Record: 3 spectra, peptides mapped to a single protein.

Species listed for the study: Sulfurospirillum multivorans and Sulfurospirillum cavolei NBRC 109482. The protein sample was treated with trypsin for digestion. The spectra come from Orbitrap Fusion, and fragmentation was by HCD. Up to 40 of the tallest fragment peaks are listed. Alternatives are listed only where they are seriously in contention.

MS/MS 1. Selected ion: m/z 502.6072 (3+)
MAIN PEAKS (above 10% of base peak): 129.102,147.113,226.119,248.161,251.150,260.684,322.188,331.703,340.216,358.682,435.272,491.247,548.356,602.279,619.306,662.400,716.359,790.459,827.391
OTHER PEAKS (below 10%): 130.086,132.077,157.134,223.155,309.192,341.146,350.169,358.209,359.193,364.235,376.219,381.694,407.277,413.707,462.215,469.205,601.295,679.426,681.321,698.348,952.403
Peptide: ALHIINQPQDQTK - almost certain, 99%
Ions assigned: y1+ at 147.113 | y2+ at 248.161 | y3+ at 376.219 | y4+ at 491.247 | y5+ at 619.306 | y6+ at 716.359 | y6++ at 358.682 | b3+ at 322.188 | b4+ at 435.272 | b5+ at 548.356 | b6+ at 662.400 | b6++ at 331.703 | b7+ at 790.459 | y1-H2O+ at 129.102 | y1-NH3+ at 130.086 | y3-H2O+ at 358.209 | y3-NH3+ at 359.193 | y5-H2O+ at 601.295 | y5-NH3+ at 602.279 | y6-H2O+ at 698.348 | y6-NH3++ at 350.169 | y7-NH3+ at 827.391 | y7-H2O++ at 413.707 | a2+ at 157.134 | a4+ at 407.277 | internal-LH-CO at 223.155 | internal-QP at 226.119 | internal-LH at 251.150 | internal-PQD at 341.146 | internal-LHI at 364.235 | internal-QPQD at 469.205

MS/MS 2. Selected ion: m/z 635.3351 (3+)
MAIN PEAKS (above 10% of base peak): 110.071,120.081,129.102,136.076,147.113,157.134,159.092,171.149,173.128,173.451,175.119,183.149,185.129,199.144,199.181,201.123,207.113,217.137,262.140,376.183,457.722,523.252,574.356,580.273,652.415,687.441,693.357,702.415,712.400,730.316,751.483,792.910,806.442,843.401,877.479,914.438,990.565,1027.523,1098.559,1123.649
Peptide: NKEGDWLAIALLGFNDK - almost certain, 99%
Ions assigned: y1+ at 147.113 | y2+ at 262.140 | y3+ at 376.183 | y4+ at 523.252 | y5+ at 580.273 | y6+ at 693.357 | y7+ at 806.442 | y8+ at 877.479 | y9+ at 990.565 | b6+ at 730.316 | b7+ at 843.401 | b8+ at 914.438 | b8++ at 457.722 | b9+ at 1027.523 | b10+ at 1098.559 | y1-H2O+ at 129.102 | internal-LA-CO at 157.134 | internal-LA at 185.129 | immonium F at 120.081 | immonium W at 159.092

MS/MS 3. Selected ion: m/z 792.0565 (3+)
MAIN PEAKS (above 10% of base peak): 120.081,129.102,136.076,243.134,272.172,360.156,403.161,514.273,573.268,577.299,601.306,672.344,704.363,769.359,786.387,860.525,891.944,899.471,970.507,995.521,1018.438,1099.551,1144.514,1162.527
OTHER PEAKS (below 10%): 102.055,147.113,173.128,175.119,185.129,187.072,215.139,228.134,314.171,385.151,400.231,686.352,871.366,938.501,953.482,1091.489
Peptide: EGFSLGIEEEALEALNASNQPR - almost certain, 99%
Ions assigned: y1+ at 175.119 | y2+ at 272.172 | y3+ at 400.231 | y4+ at 514.273 | y5+ at 601.306 | y6+ at 672.344 | y7+ at 786.387 | y8+ at 899.471 | y9+ at 970.507 | y10+ at 1099.551 | b2+ at 187.072 | b7+ at 704.363 | b10+ at 1091.489 | b11+ at 1162.527 | y7-NH3+ at 769.359 | y9-NH3+ at 953.482 | b4-H2O+ at 403.161 | b6-H2O+ at 573.268 | b7-H2O+ at 686.352 | b11-H2O+ at 1144.514 | a1+ at 102.055 | internal-AL at 185.129 | internal-IE-CO at 215.139 | internal-LN at 228.134 | internal-IE at 243.134 | internal-EAL at 314.171 | immonium F at 120.081

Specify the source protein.
SapC-like S-layer protein (SMUL_2210, A0AA86DYN3, Sulfurospirillum multivorans).

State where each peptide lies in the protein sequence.
ALHIINQPQDQTK (2-14), NKEGDWLAIALLGFNDK (52-68), EGFSLGIEEEALEALNASNQPR (102-123).

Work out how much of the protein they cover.
The protein has 229 residues and they cover 52 of them (23%).